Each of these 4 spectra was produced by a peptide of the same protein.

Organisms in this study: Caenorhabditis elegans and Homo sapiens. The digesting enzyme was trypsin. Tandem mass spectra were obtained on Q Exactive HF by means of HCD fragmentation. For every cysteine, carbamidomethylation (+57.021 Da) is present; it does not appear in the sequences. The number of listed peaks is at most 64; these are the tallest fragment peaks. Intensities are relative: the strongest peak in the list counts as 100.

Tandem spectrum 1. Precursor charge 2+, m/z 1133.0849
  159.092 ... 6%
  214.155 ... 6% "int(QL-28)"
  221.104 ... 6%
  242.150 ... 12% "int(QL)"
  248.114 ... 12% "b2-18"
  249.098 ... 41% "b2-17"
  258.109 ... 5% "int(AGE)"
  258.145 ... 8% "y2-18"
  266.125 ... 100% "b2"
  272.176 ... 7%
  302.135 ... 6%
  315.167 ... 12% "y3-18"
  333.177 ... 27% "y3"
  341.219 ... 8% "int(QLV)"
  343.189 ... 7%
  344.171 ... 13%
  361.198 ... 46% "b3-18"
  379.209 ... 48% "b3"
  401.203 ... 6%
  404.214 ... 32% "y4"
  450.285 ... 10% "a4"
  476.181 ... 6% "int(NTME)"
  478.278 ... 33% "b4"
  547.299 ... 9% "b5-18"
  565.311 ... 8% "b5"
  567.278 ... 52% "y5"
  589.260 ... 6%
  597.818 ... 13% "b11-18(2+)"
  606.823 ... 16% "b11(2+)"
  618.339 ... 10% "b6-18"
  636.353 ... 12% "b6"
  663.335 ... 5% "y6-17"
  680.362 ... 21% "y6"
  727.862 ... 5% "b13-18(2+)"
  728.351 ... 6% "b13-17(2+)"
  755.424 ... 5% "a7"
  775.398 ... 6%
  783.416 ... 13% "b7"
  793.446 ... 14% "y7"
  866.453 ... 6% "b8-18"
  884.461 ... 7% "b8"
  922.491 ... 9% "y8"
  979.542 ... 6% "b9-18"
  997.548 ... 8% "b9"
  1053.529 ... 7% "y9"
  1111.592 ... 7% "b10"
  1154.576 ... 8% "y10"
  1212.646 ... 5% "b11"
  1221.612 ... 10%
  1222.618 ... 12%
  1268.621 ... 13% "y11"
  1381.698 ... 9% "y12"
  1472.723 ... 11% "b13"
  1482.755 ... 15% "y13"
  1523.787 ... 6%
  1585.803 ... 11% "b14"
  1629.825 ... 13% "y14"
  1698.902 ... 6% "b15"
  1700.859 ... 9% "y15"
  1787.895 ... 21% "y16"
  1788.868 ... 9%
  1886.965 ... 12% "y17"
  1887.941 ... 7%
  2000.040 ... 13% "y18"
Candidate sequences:
#1 HQLVSAFTLNTMELIYAGEK	very high, 99%

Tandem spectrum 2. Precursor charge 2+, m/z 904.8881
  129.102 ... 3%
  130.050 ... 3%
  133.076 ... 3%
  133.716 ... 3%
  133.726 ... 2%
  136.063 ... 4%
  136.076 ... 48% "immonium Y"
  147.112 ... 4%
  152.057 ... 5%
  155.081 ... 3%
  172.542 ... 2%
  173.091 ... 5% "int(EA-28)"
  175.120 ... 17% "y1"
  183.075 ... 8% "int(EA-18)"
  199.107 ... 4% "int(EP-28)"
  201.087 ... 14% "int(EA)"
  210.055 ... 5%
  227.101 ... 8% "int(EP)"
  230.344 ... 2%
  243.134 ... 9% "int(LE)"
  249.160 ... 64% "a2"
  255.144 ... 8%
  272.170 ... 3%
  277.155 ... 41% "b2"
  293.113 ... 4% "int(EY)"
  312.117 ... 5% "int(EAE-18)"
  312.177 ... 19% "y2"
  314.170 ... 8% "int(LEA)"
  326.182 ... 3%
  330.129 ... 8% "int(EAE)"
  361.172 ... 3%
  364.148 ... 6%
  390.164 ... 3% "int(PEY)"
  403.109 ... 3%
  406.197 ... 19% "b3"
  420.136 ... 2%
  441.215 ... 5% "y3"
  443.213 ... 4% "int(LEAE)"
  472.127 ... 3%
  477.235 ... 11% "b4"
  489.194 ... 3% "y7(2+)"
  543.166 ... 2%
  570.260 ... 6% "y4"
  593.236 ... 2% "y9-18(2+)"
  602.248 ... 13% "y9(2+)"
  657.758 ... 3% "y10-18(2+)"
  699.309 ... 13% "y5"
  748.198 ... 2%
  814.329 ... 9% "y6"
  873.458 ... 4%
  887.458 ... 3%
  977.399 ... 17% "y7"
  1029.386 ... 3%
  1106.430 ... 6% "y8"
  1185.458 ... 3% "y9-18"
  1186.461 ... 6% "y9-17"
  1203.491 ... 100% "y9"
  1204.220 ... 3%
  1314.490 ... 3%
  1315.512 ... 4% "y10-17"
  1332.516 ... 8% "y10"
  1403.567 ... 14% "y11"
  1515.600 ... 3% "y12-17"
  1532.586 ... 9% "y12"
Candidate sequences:
#1 YLEAEPEYDEEEHR	very high, 99%

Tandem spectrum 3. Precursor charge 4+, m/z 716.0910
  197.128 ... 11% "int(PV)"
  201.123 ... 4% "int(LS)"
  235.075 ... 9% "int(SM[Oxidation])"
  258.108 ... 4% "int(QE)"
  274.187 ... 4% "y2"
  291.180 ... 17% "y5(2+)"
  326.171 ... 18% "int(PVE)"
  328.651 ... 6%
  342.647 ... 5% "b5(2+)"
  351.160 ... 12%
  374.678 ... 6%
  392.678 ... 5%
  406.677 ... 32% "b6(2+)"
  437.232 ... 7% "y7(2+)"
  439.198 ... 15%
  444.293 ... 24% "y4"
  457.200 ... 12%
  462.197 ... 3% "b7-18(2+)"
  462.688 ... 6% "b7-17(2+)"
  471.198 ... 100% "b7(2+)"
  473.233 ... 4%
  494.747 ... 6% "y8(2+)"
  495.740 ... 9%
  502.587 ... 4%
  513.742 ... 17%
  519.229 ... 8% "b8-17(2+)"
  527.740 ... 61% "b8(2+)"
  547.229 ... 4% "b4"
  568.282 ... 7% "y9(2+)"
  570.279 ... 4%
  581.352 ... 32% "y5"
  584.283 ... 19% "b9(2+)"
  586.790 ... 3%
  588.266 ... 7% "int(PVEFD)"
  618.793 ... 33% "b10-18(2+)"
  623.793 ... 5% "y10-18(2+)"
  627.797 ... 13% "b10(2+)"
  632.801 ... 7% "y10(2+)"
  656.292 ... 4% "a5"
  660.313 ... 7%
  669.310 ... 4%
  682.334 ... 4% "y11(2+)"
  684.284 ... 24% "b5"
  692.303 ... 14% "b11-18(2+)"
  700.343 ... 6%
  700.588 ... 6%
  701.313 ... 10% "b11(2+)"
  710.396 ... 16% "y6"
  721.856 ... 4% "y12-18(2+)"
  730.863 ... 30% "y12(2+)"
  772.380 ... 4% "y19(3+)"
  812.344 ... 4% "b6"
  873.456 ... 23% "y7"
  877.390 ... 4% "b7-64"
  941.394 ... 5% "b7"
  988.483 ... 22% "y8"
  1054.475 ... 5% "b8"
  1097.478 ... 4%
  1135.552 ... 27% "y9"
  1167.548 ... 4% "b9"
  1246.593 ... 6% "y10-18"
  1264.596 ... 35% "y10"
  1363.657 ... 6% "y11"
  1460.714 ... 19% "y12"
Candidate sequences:
#1 M[Oxidation]NREHQELLSM[Oxidation]PVEFDYEHGLVR	very high, 99%

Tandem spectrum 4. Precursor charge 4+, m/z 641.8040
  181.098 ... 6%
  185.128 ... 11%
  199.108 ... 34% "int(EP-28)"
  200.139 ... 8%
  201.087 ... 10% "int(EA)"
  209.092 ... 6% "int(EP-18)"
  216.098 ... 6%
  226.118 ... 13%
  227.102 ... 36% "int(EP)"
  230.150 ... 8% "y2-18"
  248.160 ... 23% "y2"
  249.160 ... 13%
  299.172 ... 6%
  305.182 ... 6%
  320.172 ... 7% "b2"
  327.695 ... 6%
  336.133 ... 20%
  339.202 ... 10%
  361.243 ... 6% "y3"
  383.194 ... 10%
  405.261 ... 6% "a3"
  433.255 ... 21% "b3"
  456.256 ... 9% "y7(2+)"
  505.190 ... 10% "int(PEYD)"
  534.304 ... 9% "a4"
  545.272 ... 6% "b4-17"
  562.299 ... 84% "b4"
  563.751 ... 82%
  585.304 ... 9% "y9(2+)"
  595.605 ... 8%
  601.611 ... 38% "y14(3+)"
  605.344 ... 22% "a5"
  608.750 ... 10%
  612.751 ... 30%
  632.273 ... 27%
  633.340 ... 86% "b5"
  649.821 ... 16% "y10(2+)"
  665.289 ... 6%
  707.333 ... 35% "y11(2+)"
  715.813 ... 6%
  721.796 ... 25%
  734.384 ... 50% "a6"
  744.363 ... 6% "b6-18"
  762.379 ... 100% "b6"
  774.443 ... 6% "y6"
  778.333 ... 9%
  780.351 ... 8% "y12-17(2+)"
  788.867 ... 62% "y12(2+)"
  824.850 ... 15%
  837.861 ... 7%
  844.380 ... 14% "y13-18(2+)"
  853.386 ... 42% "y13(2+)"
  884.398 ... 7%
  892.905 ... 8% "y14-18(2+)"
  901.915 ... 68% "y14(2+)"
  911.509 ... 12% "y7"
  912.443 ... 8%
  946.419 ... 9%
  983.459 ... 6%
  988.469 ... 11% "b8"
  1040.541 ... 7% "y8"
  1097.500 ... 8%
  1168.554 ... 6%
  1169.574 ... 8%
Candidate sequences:
#1 RYLEAEPEYDEEEHREQITK	very high, 99%

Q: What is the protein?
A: Vitellogenin-6 (vit-6, P18948, Caenorhabditis elegans).